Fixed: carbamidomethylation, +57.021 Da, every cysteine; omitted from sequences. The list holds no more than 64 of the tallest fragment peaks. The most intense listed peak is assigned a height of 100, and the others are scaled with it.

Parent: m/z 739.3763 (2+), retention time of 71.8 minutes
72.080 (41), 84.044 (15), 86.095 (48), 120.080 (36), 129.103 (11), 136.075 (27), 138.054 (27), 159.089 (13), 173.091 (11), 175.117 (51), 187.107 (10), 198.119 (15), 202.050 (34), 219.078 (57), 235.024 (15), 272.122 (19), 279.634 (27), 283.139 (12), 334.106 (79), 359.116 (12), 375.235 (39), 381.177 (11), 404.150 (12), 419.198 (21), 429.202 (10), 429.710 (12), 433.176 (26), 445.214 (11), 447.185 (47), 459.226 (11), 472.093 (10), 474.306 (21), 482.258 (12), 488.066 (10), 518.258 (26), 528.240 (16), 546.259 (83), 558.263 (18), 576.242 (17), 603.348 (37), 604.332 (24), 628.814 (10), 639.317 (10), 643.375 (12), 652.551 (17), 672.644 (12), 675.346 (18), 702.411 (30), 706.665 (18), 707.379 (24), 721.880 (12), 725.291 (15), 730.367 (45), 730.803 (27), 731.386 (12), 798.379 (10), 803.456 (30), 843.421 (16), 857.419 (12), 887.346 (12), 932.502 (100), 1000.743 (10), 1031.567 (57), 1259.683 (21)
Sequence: AM[Oxidation]DLVETVEVTVR
Probability: 90%
Modifications: oxidation on M2 | Precursor mass error: -7.7 ppm | Intensity explained: 57% | Bond coverage: 10 of 12 | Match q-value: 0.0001
Explained peaks: {"72.080": "imm. V", "84.044": "imm. E-18", "86.095": "imm. L/I", "175.117": "y1", "219.078": "b2", "334.106": "b3", "375.235": "y3", "419.198": "a4", "447.185": "b4", "474.306": "y4", "482.258": "b5-64", "528.240": "b5-18", "546.259": "b5", "603.348": "y5", "702.411": "y6", "707.379": "precursor-64^2", "730.367": "precursor-18^2", "803.456": "y7", "857.419": "b8-18", "932.502": "y8", "1031.567": "y9", "1259.683": "y11"}

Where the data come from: Taxonomy: Haloferax mediterranei ATCC 33500. Conditions of this sample: strain: R-4 (ATCC 33500); material: membrane fraction (detergent micelles); genotype: wild type; treatment: anaerobic with 50 mM nitrate (denitrifying); time: 6 days anaerobic incubation; medium: 20% salt water with 0.5% yeast extract; extract: Triton X-100 solubilised membrane proteins; method: reversed-phase peptide LC, positive ESI QTOF, Auto MS/MS. Proteins were cut into peptides with trypsin. The peptide ions were fragmented by CID.